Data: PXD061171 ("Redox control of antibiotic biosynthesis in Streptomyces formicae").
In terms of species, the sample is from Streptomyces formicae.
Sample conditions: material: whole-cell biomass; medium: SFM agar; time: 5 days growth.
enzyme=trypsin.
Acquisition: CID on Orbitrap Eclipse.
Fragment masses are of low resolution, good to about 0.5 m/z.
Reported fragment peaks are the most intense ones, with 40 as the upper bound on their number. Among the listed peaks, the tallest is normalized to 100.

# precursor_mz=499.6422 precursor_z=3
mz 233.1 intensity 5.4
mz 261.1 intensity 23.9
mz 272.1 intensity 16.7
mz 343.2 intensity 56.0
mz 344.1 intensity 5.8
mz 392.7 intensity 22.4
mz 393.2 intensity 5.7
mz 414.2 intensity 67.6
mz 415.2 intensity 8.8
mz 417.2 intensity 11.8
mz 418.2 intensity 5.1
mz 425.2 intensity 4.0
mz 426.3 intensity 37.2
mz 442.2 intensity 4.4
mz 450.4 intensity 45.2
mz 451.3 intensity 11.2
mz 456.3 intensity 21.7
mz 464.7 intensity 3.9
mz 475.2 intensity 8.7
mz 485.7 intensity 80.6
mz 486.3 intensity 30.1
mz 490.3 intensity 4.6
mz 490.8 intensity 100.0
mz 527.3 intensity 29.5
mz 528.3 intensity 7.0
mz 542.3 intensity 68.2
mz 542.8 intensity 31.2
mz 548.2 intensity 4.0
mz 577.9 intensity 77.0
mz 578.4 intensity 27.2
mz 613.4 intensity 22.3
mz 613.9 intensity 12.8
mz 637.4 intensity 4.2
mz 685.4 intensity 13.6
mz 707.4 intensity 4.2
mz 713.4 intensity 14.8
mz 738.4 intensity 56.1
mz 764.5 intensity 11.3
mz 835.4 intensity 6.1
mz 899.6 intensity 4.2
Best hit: [+304.2071]-GLPLVDAIAAPR (firm, 99%)
PTMs: a TMTpro tag on the N-terminus
Elemental formula: C62[13C]7H118N16[15N]2O18
Error: +0.0 ppm
Neutral mass: 1495.905 Da
Order not shown by the fragments: G1-L2, P3-L4, P11-R12
Fragment assignments: [(272.1, "y(2)"), (343.2, "y(3)"), (392.7, "b(5)++"), (414.2, "y(4)"), (415.2, "y(4) 13C"), (450.4, "b(6)++"), (475.2, "b(2)"), (485.7, "b(7)++"), (527.3, "y(5)"), (528.3, "y(5) 13C"), (542.3, "b(8)++"), (577.9, "b(9)++"), (613.4, "b(10)++"), (685.4, "b(4)"), (713.4, "y(7)"), (899.6, "b(6)")]